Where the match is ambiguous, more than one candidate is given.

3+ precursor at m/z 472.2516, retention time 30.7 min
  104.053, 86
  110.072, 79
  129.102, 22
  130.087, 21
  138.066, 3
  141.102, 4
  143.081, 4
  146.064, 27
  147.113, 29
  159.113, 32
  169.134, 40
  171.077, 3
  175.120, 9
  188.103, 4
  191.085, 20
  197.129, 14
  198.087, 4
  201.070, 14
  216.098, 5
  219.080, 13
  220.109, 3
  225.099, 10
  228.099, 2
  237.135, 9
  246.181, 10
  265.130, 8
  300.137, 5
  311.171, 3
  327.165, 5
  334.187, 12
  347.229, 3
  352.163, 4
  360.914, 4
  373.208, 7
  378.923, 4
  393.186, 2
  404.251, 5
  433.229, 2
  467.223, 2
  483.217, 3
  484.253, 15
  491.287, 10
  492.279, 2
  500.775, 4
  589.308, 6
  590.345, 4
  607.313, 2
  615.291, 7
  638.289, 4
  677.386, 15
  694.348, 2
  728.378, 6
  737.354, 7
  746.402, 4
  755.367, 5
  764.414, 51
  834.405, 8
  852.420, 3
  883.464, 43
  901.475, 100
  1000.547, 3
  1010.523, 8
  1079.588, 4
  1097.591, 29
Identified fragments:
y1 147.113
y2 246.181
y3 347.229
y4 404.251
y5 491.287
y6 590.345
y7 677.386
y8 764.414
y9 901.475
y10 1000.547
y10++ 500.775
y11 1097.591
b2 219.080
y1-H2O 129.102
y1-NH3 130.087
y8-H2O 746.402
y9-H2O 883.464
y11-H2O 1079.588
b2-H2O 201.070
b3-H2O 300.137
a2 191.085
int. VP-CO 169.134
int. VP 197.129
int. HS 225.099
int. VH 237.135
int. PVH 334.187
imm. M 104.053
imm. H 110.072
Best hit: MSVPVHSSVSGTVK (prob. 99%)
Chemical formula: C60H103N17O20S
Bond coverage: 12 of 13
Source protein: Ion-translocating oxidoreductase complex subunit C (rnfC, A0A0B7GX01)
Order not fixed by the main ion series: M1-S2

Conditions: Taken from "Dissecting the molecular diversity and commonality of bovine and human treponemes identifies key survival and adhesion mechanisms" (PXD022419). Sample conditions: material: cell pellet. The proteins were cleaved with trypsin. MS/MS acquired on Q Exactive.